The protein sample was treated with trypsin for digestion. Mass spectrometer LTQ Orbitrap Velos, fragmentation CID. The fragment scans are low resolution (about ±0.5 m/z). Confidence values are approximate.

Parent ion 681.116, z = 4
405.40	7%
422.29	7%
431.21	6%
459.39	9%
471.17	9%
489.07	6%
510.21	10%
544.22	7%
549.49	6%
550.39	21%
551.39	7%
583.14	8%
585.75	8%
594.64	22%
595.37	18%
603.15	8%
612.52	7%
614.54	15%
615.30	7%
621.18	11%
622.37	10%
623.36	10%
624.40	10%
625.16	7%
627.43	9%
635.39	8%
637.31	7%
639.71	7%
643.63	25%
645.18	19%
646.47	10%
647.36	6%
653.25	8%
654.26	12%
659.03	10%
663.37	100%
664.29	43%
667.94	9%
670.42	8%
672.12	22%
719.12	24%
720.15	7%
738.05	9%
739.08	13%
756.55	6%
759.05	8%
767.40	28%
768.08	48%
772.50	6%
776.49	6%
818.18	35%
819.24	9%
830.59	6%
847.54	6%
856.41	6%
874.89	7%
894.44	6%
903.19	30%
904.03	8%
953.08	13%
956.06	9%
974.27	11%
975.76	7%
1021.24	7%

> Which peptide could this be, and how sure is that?
1) VNAASEFVVGLTGAASATVEALIQQFK, 99%

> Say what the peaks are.
y5: 663.37
y11²⁺: 624.40
y15²⁺: 767.40
y18²⁺: 903.19
b7: 719.12
b8: 818.18
b10: 974.27
y5-H2O: 645.18
y5 13C: 664.29
b7 13C: 720.15
b8 13C: 819.24

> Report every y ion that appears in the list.
y5, y11, y15 and y18.

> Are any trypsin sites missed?
No site was missed.

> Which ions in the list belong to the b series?
b7, b8 and b10.